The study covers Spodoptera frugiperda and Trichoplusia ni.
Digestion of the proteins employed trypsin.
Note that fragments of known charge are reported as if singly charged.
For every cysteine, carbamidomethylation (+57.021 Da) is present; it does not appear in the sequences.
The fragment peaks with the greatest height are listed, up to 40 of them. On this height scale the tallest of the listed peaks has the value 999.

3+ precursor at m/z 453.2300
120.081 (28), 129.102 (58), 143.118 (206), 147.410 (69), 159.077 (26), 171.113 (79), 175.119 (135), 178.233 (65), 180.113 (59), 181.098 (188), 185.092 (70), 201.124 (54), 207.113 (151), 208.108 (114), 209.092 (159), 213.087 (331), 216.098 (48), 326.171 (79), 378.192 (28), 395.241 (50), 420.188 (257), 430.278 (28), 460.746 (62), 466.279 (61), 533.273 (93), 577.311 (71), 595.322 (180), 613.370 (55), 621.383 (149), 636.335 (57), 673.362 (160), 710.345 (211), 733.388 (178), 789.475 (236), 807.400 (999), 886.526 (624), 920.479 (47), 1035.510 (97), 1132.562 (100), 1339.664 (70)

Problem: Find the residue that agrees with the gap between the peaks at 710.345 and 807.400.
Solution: Peak-to-peak difference 97.055; matches proline (P), residue mass 97.053.

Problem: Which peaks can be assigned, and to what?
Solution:
- y1 +R, 175.119
- y3 +YK, 466.279
- y4 +E, 595.322
- y5 +D, 710.345
- y6 +P, 807.400
- y7 +L, 920.479
- y7++, 460.746
- y8 +D, 1035.510
- y9 +P, 1132.562
- y9+++, 378.192
- y4-H2O, 577.311
- b2-H2O, 208.108
- b2-NH3, 209.092
- b4-H2O, 420.188
- b5-H2O, 533.273
- int. PD-CO, 185.092
- int. PD, 213.087
- int. PDL, 326.171

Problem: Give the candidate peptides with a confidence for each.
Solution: QPPDLPDEYKR [99%]